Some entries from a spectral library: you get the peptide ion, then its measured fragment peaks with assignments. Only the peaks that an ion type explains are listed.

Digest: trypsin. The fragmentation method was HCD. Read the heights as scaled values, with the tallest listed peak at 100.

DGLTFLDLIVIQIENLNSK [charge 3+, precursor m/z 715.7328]
171.1124|24(internal-GL) 173.0556|47(b2) 185.1647|80(internal-IV-CO)
197.1277|58(internal-LT-H2O) 199.1798|29(internal-LI-CO) 200.1391|37(internal-NL-CO)
201.1235|50(internal-LD-CO) 213.1590|57(internal-IV) 214.1551|35(internal-IQ-CO)
215.1383|35(internal-LT) 216.1353|23(y2-H2O) 221.1281|100(internal-TF-CO)
225.1234|27(internal-IE-H2O) 226.0822|27(internal-EN-H2O) 227.1743|27(internal-LI)
228.1342|37(internal-NL) 229.1177|83(internal-LD) 233.1641|40(internal-FL-CO)
234.1446|84(y2) 242.1496|87(internal-IQ) 243.1329|28(internal-IE)
244.0922|61(internal-EN) 249.1231|54(internal-TF) 258.1445|44(a3)
261.1604|30(internal-FL) 286.1390|70(b3) 331.1629|56(y3-NH3)
342.2035|80(internal-LDL) 348.1876|89(y3) 357.1759|72(internal-IEN)
369.1766|65(b4-H2O) 376.1871|96(internal-FLD) 387.1874|43(b4)
444.2454|34(y4-NH3) 461.2722|58(y4) 464.2484|24(y8-H2O 2+)
470.2580|24(internal-IENL) 477.2338|40(internal-TFLD) 516.2491|33(b5-H2O)
575.3105|79(y5) 686.3434|31(y6-H2O) 704.3524|87(y6)
744.3513|28(b7-H2O) 762.3721|23(b7) 817.4456|55(y7)
857.4408|38(b8-H2O) 875.4543|25(b8) 927.4944|27(y8-H2O)
928.4747|32(y8-NH3) 945.5038|29(y8) 1058.5957|27(y9)
Posterior probability: 99%